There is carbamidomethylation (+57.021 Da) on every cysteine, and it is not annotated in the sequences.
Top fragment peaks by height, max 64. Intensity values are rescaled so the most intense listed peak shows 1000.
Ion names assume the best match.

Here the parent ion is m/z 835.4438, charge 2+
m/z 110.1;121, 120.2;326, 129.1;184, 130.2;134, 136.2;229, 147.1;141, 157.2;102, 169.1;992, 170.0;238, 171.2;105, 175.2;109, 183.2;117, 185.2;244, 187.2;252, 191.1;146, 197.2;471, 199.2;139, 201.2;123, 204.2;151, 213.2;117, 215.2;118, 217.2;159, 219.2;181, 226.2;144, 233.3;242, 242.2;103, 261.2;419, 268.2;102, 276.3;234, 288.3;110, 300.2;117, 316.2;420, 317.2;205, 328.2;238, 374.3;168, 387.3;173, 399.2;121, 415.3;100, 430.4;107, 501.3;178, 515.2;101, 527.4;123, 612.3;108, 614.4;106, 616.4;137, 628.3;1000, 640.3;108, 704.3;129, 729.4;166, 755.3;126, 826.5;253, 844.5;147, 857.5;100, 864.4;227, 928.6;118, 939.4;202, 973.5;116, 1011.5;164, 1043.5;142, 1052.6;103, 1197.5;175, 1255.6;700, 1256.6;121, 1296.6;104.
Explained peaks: 147.1 is y1 +K, 204.2 is y2 +G, 317.2 is y3 +L, 430.4 is y4 +I, 501.3 is y5 +A, 616.4 is y6 +D, 729.4 is y7 +L, 857.5 is y8 +Q, 928.6 is y9 +A, 1043.5 is y10 +D, 1255.6 is y12 +PD, 628.3 is y12^2, 219.2 is b2 +FA, 316.2 is b3 +P, 415.3 is b4 +V, 129.1 is y1-H2O, 187.2 is y2-NH3, 300.2 is y3-NH3, 191.1 is a2, 288.3 is a3, 387.3 is a4, 826.5 is p-H2O^2, 1256.6 is y12 M+1
Peptide matches:
  FAPVPDDAQLDAILGK - confident, 99%
Calculated monoisotopic mass: 1668.8723 Da
Error: +0.5 ppm
Intensity explained: 40%
Bonds covered: 13 of 15
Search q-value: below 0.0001
Order not fixed by the main ion series: F1-A2, P5-D6

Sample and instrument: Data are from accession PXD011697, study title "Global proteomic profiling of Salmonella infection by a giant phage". Taxon: Salmonella phage SPN3US. Conditions of this sample: material: cells; medium: M9CA medium with glucose. The sample was digested using trypsin. Instrument used: Orbitrap Fusion Lumos. Fragment m/z values are accurate only to about 0.5.